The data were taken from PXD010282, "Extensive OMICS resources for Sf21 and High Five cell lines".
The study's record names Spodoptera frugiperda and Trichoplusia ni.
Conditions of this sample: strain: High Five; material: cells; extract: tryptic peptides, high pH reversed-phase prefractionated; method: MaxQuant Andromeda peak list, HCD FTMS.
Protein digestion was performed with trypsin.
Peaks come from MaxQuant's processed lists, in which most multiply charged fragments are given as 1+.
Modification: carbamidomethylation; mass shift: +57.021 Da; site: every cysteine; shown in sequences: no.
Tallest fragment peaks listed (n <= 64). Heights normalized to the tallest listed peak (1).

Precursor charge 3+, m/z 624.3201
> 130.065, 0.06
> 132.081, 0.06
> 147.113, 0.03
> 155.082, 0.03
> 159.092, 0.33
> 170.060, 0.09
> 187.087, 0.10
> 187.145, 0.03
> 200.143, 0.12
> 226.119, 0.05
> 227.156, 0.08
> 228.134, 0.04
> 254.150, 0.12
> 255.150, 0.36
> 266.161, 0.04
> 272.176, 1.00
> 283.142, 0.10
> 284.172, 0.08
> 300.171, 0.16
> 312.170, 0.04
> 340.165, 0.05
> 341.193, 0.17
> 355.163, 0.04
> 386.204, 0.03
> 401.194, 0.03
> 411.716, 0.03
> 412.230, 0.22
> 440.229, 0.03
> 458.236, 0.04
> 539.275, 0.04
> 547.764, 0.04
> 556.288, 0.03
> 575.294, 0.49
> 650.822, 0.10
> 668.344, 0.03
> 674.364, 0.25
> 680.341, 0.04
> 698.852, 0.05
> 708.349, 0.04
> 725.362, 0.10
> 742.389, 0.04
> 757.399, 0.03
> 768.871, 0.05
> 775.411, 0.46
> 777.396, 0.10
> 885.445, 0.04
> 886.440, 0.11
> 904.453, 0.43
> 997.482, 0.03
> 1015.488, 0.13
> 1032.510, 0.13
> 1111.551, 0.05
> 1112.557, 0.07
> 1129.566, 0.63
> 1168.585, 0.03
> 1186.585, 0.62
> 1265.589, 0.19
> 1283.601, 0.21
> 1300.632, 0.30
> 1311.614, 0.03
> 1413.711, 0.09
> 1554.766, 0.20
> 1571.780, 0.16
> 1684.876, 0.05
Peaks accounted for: 147.113 [y1] | 284.172 [y2] | 341.193 [y3] | 412.230 [y4] | 575.294 [y5] | 674.364 [y6] | 775.411 [y7] | 904.453 [y8] | 1032.510 [y9] | 1129.566 [y10] | 1186.585 [y11] | 1300.632 [y12] | 650.822 [y12^2] | 1413.711 [y13] | 1571.780 [y15] | 1684.876 [y16] | 300.171 [b2] | 458.236 [b4] | 742.389 [b7] | 266.161 [y2-18] | 757.399 [y7-18] | 886.440 [y8-18] | 1015.488 [y9-17] | 1111.551 [y10-18] | 1168.585 [y11-18] | 1283.601 [y12-17] | 698.852 [y13-17^2] | 1554.766 [y15-17] | 777.396 [y15-18^2] | 440.229 [b4-18] | 668.344 [b6-17] | 725.362 [b7-17] | 272.176 [a2] | 155.082 [GP internal] | 226.119 [PQ internal] | 228.134 [IN internal] | 283.142 [GPQ internal] | 355.163 [PQE internal] | 386.204 [GTIN internal] | 159.092 [imm(W)]
Best match: WIGTINGPQETVYAGHK (99%)
Calculated monoisotopic mass: 1869.9373 Da; Matched intensity: 80%; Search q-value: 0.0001; Protein match: Ubiquitin-conjugating enzyme E2 C (LOC113494417, A0A7E5VK11); Protein's organism: Trichoplusia ni; Neutral mass: 1869.938 Da